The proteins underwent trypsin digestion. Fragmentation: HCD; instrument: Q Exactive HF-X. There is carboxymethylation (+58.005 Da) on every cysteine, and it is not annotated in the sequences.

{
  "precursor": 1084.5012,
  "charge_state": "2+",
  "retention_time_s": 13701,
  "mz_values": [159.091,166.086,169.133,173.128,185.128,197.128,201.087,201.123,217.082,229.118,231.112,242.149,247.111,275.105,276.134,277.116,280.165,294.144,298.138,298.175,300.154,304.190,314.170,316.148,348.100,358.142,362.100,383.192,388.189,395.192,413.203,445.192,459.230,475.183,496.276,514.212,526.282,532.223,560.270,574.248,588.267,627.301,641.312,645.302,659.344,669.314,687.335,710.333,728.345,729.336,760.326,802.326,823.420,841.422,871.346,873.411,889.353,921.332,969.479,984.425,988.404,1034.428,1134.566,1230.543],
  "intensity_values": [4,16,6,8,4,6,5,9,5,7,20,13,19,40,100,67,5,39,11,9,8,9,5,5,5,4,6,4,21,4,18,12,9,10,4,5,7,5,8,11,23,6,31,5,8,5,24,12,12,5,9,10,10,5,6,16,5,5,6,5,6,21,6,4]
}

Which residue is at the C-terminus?
F, phenylalanine.

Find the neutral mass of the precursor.
2166.988 Da; that is (m/z − 1.00728) times 2.

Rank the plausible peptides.
CLIAEVWCPVTDLDSIQF (99%)

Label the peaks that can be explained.
166.086 y1 | 294.144 y2 | 1134.566 y10 | 275.105 b2 | 388.189 b3 | 459.230 b4 | 588.267 b5 | 687.335 b6 | 873.411 b7 | 1034.428 b8 | 1230.543 b10 | 276.134 y2-H2O | 277.116 y2-NH3 | 247.111 a2 | 560.270 a5 | 659.344 a6 | 280.165 internal PVT-H2O | 298.138 internal VTD-H2O | 298.175 internal PVT | 300.154 internal AEV | 314.170 internal IAE | 316.148 internal VTD | 358.142 internal CPV | 413.203 internal PVTD | 445.192 internal TDLD | 526.282 internal PVTDL | 641.312 internal PVTDLD | 159.091 immonium W

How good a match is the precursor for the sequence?
Calc. m/z 1084.4999, error +1.2 ppm.

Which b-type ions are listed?
b2, b3, b4, b5, b6, b7, b8 and b10.

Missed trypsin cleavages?
No site was missed.

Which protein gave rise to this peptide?
V-type proton ATPase 116 kDa subunit a 1 (Atp6v0a1, Q9Z1G4, Mus musculus), residues 325 to 342; number of other genes with the same peptide: 1.